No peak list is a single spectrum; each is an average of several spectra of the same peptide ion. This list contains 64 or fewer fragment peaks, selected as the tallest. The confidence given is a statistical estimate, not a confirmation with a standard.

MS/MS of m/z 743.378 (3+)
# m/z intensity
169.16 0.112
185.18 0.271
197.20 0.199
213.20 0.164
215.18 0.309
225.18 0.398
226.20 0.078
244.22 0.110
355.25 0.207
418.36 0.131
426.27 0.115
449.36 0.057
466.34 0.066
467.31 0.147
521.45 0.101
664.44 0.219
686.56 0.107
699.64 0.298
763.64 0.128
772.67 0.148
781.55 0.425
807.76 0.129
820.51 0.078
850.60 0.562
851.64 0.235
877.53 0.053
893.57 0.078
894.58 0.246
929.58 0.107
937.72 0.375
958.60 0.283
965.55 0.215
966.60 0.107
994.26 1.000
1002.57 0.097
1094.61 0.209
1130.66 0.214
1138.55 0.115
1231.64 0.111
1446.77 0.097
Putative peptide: LQLELANGTGHEDPTFSSIAK
Certainty: 0.90
Other contenders: none
Theoretical neutral mass: 2227.1121 Da
Intensity explained: 49%
Assignments: 225.18 b2-NH3, 355.25 b3, 418.36 y4, 466.34 b4-H2O, 467.31 b4-NH3, 686.56 y13-H2O++, 850.60 y8, 851.64 y8 isotope, 937.72 y18++, 965.55 y9, 966.60 y9 isotope, 994.26 y19++, 1094.61 y10, 1231.64 y11, 1446.77 y14

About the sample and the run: Species: Zea mays. The peptide ions were fragmented by HCD. Fragment m/z values are accurate only to about 0.5.